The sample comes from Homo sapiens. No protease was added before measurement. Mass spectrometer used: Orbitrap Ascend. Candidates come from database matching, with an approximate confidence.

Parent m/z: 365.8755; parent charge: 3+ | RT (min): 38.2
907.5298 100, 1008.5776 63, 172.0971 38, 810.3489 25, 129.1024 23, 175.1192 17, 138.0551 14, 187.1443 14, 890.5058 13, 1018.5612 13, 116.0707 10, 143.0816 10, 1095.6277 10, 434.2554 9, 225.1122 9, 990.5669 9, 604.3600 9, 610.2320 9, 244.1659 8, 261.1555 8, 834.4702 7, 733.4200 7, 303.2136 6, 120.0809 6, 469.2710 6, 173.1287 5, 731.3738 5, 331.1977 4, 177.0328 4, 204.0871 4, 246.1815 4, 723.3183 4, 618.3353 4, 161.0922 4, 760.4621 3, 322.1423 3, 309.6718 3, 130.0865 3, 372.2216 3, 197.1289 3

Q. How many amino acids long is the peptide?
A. Number of residues: 9.

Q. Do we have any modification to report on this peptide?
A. No.

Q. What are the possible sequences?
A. {"STFRGLMKR": "near certain"}

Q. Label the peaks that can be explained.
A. imm(F) 120.08; a2 161.09; y1 175.12; y2 303.21; y6-NH3++ 372.22; y3 434.26; y5 604.36; y6 760.46; y7-NH3 890.51; y7 907.53; y8-H2O 990.57; y8 1008.58

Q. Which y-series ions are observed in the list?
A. y1, y2, y3, y5, y6, y7 and y8.

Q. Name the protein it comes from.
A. Potassium channel subfamily K member 3 (KCNK3, O14649), residues 382 to 390.